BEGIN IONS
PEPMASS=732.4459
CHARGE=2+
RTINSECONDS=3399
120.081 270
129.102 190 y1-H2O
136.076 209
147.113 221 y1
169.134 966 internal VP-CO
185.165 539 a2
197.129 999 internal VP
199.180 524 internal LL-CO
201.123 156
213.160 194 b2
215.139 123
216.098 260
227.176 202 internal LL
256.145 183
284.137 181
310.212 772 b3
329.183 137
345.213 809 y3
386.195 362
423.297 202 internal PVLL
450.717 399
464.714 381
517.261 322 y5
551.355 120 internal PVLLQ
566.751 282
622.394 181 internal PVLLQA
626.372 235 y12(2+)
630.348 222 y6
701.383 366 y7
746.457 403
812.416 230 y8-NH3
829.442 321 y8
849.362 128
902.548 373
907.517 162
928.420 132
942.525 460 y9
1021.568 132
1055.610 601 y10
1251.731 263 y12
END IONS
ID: LVPVLLQAIGDPTK (99%)
Mods: none
Chemical formula: C68H118N16O19
Theoretical neutral mass: 1462.8759 Da
Mass error: +0.9 ppm
Matched intensity: 68%
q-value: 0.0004
Protein match: eIF-2-alpha kinase activator GCN1 (GCN1, P33892)
Location: 1527-1540
Order not shown by the fragments: L1-V2, G10-D11, P12-T13

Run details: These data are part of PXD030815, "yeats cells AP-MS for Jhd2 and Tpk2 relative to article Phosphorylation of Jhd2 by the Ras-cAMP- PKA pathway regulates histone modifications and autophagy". The sample derives from Saccharomyces cerevisiae. Experimental condition: material: affinity-purified protein complexes from cell lysate; medium: YPD rich medium; time: grown to OD600 1.0; extract: anti-FLAG or IgG bead affinity purification, on-bead trypsin digest. Protein digestion was performed with trypsin. The peptide ions were fragmented by HCD; the mass spectrometer was Q Exactive HF.